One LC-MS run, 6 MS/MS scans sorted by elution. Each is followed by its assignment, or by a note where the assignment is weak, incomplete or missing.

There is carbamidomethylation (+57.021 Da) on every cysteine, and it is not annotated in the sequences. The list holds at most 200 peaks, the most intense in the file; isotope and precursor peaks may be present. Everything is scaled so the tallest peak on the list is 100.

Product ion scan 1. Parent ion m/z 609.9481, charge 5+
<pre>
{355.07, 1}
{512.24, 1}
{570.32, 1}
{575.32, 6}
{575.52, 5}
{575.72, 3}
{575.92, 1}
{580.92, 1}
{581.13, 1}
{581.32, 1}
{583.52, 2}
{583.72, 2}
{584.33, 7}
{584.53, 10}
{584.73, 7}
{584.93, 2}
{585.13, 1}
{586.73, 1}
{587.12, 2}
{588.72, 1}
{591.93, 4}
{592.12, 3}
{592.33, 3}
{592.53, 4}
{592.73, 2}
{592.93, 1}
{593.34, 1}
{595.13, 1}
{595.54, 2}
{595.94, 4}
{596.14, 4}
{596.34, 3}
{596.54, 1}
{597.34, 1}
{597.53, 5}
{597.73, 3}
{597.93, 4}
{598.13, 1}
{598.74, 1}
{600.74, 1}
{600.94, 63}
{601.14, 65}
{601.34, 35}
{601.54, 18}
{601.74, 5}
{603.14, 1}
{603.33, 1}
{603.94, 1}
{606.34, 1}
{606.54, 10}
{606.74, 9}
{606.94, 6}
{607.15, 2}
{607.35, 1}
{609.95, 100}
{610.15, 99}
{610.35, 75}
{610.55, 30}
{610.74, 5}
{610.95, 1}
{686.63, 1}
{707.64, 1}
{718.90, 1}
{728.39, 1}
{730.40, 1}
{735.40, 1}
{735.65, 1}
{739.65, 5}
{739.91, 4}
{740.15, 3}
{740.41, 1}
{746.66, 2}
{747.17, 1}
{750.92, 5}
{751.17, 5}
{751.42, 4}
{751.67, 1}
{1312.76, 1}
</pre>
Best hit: unidentified

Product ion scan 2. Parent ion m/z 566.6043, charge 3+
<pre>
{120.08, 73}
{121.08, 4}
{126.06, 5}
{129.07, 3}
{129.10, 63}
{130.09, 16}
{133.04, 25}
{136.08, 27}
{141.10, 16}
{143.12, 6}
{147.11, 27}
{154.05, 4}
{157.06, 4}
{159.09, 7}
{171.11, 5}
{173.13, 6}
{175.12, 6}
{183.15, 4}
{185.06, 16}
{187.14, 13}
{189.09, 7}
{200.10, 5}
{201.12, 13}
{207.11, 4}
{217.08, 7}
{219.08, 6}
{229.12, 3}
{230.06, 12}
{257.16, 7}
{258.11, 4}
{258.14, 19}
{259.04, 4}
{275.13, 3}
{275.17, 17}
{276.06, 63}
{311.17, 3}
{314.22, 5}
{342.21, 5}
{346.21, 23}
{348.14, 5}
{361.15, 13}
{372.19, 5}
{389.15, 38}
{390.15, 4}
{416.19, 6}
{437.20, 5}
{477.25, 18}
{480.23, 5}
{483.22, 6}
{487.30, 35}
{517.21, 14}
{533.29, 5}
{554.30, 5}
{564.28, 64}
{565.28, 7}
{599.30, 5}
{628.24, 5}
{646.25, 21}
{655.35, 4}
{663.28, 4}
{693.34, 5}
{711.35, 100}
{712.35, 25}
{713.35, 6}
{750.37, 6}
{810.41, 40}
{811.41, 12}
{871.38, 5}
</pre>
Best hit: CDIQEK(+114.04)VFSMAQK
Reliability: confident, 99%
Peak identities:
| m/z | ion |
|---|---|
| 120.08 | immonium F |
| 121.08 | immonium F+i |
| 129.10 | y1-H2O |
| 130.09 | y1-NH3 |
| 133.04 | a1 |
| 147.11 | y1 |
| 200.10 | AQ internal |
| 201.12 | DI-CO internal |
| 219.08 | SM internal |
| 229.12 | DI internal |
| 257.16 | y2-H2O |
| 258.11 | QE internal |
| 258.14 | y2-NH3 |
| 275.17 | y2 |
| 276.06 | b2 |
| 314.22 | K(+114.04)V-CO internal |
| 342.21 | K(+114.04)V internal |
| 346.21 | y3 |
| 361.15 | a3 |
| 372.19 | EK(+114.04) internal |
| 389.15 | b3 |
| 390.15 | b3+i |
| 477.25 | y4 |
| 517.21 | b4 |
| 564.28 | y5 |
| 565.28 | y5+i |
| 628.24 | b5-H2O |
| 646.25 | b5 |
| 693.34 | y6-H2O |
| 711.35 | y6 |
| 712.35 | y6+i |
| 713.35 | y6+2i |
| 810.41 | y7 |
| 811.41 | y7+i |

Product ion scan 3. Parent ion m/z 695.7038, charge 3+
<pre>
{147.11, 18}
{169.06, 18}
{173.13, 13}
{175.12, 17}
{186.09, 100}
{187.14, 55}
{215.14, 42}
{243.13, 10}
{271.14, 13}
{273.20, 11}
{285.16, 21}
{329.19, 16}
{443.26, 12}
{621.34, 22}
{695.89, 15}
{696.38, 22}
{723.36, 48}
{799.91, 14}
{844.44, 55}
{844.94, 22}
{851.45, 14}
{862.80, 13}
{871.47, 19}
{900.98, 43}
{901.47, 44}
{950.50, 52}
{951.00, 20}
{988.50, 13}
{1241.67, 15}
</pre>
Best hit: GQVLK(+114.04)SQELHELYEGLK
Reliability: probable, 90%
Peak identities:
| m/z | ion |
|---|---|
| 147.11 | y1 |
| 169.06 | b2-NH3 |
| 186.09 | b2 |
| 215.14 | EL-CO internal |
| 243.13 | EL internal |
| 285.16 | b3 |
| 443.26 | LK(+114.04)S internal |
| 723.36 | y12²⁺ |
| 844.44 | y13²⁺ |
| 844.94 | y13²⁺+i |
| 851.45 | y7 |
| 900.98 | y14²⁺ |
| 901.47 | y14²⁺+i |
| 950.50 | y15²⁺ |
| 951.00 | y15²⁺+i |
| 988.50 | y8 |

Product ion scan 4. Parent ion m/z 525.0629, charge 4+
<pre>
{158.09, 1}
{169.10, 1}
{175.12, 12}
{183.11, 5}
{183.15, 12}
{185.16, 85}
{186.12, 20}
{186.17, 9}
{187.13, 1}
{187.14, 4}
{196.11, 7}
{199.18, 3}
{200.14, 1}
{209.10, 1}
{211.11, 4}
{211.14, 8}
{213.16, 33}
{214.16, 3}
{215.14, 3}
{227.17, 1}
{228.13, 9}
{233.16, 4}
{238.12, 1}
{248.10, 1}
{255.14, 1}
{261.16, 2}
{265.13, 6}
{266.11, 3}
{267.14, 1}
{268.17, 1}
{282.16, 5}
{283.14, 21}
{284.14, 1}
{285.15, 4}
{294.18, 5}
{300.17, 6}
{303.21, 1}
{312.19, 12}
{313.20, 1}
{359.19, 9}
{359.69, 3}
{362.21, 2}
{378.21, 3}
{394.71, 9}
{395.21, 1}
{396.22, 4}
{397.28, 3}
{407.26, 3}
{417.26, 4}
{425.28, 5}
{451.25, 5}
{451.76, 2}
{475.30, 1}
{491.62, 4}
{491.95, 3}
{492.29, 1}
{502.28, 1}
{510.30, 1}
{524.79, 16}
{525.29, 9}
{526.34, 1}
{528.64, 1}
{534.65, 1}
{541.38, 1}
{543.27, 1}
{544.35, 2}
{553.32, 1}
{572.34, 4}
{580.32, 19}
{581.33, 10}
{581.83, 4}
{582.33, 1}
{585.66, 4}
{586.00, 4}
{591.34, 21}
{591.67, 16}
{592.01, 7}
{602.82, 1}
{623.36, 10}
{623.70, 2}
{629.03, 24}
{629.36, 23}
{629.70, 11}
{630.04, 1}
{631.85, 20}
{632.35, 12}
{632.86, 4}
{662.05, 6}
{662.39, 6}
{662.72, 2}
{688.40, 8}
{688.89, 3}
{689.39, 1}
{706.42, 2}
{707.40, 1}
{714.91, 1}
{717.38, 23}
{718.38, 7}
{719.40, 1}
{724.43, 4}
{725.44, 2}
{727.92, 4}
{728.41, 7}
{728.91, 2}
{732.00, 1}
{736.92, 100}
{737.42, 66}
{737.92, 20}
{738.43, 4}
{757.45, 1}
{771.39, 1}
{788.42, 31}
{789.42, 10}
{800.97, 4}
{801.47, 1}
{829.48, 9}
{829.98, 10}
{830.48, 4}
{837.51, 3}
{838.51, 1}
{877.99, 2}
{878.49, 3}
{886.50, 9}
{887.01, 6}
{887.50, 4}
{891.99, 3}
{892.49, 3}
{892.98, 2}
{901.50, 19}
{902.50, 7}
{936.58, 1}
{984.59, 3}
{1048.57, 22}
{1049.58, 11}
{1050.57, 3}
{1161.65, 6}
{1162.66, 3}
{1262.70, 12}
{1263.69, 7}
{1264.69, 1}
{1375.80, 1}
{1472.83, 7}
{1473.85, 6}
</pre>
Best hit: none found

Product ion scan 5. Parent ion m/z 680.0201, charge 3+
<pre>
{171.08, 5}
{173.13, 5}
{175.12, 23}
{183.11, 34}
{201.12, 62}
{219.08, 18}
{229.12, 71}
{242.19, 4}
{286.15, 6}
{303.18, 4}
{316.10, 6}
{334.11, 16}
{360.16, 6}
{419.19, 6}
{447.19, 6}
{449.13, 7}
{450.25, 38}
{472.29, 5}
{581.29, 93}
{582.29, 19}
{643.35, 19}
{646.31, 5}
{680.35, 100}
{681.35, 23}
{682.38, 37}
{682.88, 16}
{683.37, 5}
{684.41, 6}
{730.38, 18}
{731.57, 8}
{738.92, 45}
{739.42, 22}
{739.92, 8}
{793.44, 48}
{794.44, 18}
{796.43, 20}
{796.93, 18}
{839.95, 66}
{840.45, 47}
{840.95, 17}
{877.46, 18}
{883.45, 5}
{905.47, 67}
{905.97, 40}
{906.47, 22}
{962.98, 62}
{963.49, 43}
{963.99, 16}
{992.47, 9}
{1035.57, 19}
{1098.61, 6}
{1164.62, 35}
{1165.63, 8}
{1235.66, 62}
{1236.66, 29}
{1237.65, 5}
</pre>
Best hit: LDMSDLKAEK(+114.04)LVMFQR
Reliability: confident, 99%
Peak identities:
| m/z | ion |
|---|---|
| 175.12 | y1 |
| 201.12 | a2 |
| 219.08 | MS internal |
| 229.12 | b2 |
| 242.19 | LK internal |
| 286.15 | y2-NH3 |
| 303.18 | y2 |
| 316.10 | DMS-H2O internal |
| 334.11 | DMS internal |
| 360.16 | b3 |
| 419.19 | a4 |
| 447.19 | b4 |
| 449.13 | DMSD internal |
| 450.25 | y3 |
| 581.29 | y4 |
| 582.29 | y4+i |
| 682.38 | y10²⁺ |
| 682.88 | y10²⁺+i |
| 738.92 | y11²⁺ |
| 739.42 | y11²⁺+i |
| 739.92 | y11²⁺+2i |
| 793.44 | y6 |
| 794.44 | y6+i |
| 796.43 | y12²⁺ |
| 796.93 | y12²⁺+i |
| 839.95 | y13²⁺ |
| 840.45 | y13²⁺+i |
| 840.95 | y13²⁺+2i |
| 905.47 | y14²⁺ |
| 905.97 | y14²⁺+i |
| 906.47 | y14²⁺+2i |
| 962.98 | y15²⁺ |
| 963.49 | y15²⁺+i |
| 963.99 | y15²⁺+2i |
| 1035.57 | y7 |
| 1164.62 | y8 |
| 1165.63 | y8+i |
| 1235.66 | y9 |
| 1236.66 | y9+i |

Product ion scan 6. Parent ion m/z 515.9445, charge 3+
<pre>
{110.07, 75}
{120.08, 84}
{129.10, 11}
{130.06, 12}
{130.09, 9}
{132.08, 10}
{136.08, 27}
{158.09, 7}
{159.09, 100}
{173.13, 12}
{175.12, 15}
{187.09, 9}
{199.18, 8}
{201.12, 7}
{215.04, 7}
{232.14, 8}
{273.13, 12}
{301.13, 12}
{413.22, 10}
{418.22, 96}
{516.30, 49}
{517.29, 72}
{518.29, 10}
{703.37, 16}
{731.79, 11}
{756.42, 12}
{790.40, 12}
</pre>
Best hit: AK(+114.04)SILESWVWGR
Reliability: probable, 85%
Peak identities:
| m/z | ion |
|---|---|
| 158.09 | y1-NH3 |
| 159.09 | immonium W |
| 173.13 | SI-CO internal |
| 175.12 | y1 |
| 201.12 | SI internal |
| 232.14 | y2 |
| 418.22 | y3 |
| 703.37 | y5 |
| 756.42 | b6 |
| 790.40 | y6 |

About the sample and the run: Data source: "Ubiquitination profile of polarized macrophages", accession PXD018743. The sample was obtained from Mus musculus. Sample details: material: macrophages; treatment: vehicle (PBS); extract: K-ε-GG ubiquitin remnant peptide enrichment. The protease used was trypsin. Data were collected with HCD fragmentation on Q Exactive.